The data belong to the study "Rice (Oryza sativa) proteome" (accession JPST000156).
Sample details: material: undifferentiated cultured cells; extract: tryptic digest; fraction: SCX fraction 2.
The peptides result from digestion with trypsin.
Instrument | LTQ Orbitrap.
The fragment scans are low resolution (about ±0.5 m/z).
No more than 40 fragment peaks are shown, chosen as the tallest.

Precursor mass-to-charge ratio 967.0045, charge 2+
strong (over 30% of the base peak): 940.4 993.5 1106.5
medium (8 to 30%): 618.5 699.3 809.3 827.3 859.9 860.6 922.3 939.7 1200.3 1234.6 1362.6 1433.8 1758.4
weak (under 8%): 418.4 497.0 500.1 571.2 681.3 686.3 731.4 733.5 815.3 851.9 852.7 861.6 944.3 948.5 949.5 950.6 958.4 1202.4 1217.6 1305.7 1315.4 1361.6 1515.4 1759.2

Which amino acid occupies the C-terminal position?
That is arginine (R).

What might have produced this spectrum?
- ALSEVAGAQLPYDSLSGVR	99%

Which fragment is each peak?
{"y4": 418.4, "b5": 500.1, "b6": 571.2, "y6": 618.5, "b8-H2O": 681.3, "b8": 699.3, "y7": 733.5, "b9-H2O": 809.3, "b9": 827.3, "b10-H2O": 922.3, "b10": 940.4, "y9": 993.5, "y10": 1106.5, "b12": 1200.3, "y11-NH3": 1217.6, "y11": 1234.6, "y12": 1305.7, "b13": 1315.4, "y13": 1362.6, "y14": 1433.8}

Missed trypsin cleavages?
None were missed.

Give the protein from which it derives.
Os03g0713400 protein (Os03g0713400, A3AM18), residues 661 to 679.

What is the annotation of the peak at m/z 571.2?
The peak at m/z 571.2 is b6: the first 6 residues (ALSEVA), charge 1+.

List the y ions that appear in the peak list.
y4, y6, y7, y9, y10, y11, y12, y13 and y14.